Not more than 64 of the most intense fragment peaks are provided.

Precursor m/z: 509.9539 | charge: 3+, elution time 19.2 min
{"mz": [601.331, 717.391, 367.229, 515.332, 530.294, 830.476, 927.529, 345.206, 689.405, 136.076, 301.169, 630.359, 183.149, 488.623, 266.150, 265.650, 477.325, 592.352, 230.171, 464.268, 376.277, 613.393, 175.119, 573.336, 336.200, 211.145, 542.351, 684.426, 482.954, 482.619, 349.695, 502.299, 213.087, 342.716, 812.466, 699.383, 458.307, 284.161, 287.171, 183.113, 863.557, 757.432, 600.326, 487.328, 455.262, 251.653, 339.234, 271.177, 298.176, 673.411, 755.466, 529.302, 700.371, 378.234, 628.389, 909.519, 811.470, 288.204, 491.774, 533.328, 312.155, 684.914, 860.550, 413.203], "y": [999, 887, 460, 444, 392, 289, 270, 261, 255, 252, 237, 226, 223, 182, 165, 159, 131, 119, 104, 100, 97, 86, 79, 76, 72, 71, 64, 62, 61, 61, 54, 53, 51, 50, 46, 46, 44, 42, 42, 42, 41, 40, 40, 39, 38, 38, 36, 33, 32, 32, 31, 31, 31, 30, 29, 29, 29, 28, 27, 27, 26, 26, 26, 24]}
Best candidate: (tmt)-HYAPLSDGGILR (confidence 99%)
PTMs: a TMT 6/10/11-plex tag on the N-terminus
Elemental formula: C66[13C]4H111N18[15N]O19
Calculated mass: 1526.8408 Da
Precursor mass error: -0.6 ppm
Matched intensity: 71%
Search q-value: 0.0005
Taxon: Chlamydomonas reinhardtii
Precursor neutral mass: 1526.840 Da
Marked peaks:
imm. Y 136.08
y1 175.12
int. PL-CO 183.15
int. PL 211.15
intact tag 230.17
b2²⁺ 265.65
y2-NH3 271.18
y2 288.20
int. PLS 298.18
b3²⁺ 301.17
a1 339.23
b4²⁺ 349.70
b1 367.23
int. PLSD 413.20
y9-H2O²⁺ 455.26
y4 458.31
y9²⁺ 464.27
a2 502.30
y5 515.33
b2 530.29
a3 573.34
b3 601.33
y6 630.36
y7-H2O 699.38
y7-NH3 700.37
y7 717.39
b5 811.47
y8-H2O 812.47
y8 830.48
y9-H2O 909.52
y9 927.53

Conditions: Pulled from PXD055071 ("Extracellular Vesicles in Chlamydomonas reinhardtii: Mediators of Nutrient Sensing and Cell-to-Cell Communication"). Source organism: Chlamydomonas reinhardtii. Recorded for this sample: material: extracellular vesicles from culture medium. Proteins were cut into peptides with trypsin. Recorded with HCD fragmentation (instrument: Orbitrap Fusion).